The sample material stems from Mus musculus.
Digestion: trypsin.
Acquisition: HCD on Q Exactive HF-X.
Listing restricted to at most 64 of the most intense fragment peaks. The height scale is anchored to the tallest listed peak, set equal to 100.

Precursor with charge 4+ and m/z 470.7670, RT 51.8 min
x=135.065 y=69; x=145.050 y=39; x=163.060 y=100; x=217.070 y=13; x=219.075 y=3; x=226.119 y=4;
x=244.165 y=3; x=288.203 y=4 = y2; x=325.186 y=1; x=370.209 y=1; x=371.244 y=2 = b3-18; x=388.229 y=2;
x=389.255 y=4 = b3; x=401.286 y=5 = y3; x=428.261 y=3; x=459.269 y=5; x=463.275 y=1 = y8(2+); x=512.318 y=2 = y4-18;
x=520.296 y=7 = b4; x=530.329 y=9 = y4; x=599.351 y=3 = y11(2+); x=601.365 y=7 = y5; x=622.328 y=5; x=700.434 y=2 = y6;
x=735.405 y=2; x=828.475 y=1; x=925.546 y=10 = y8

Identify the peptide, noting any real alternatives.
1. KFLMYGSKPQVAEIIR 0.99

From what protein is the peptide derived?
Pumilio homolog 3 (Pum3, Q8BKS9), residues 220 to 235.

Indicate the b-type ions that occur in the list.
b3 and b4.